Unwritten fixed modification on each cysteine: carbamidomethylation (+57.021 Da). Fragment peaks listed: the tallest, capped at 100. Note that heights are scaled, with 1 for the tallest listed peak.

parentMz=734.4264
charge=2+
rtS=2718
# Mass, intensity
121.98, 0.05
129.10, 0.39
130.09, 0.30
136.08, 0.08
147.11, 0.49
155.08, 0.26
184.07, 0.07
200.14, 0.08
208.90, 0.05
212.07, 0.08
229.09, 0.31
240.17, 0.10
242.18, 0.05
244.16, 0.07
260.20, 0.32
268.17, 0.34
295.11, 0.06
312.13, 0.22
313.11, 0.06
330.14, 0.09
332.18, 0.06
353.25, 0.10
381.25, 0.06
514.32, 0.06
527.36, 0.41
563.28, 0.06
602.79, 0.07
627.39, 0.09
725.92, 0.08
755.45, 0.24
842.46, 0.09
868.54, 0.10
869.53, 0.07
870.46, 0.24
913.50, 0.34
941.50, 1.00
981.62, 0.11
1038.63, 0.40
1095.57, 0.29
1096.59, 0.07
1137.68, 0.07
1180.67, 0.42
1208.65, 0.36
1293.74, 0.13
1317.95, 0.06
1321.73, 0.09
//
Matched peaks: y1 +K at 147.11; y2 +I at 260.20; y5 +PGL at 527.36; b7 at 870.46; b8 +A at 941.50; b10 +PG at 1095.57; b11 +L at 1208.65; b12 +I at 1321.73; y1-H2O at 129.10; y1-NH3 at 130.09; y2-H2O at 242.18; a2 at 200.14; a7 at 842.46; a8 at 913.50; a11 at 1180.67; a12 at 1293.74; prec-NH3 2+ at 725.92; int PG at 155.08; int PGL at 268.17; int PGLI at 381.25
Proposed peptide: NIRVNCLAPGLIK
How sure: probable
Formula: C64H114N20O17S
Calculated mass: 1466.8392 Da
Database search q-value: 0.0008
Measured neutral mass: 1466.838 Da
Residues whose order the peaks leave open: N1-L7, P9-G10

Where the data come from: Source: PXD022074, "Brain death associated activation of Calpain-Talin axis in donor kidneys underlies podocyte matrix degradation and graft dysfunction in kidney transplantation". The material is from Homo sapiens. Sample details: run type: fraction series; material: kidney cortex biopsy, pooled; fraction: gel slice 18. The digest was prepared with trypsin. Recorded on Q Exactive HF.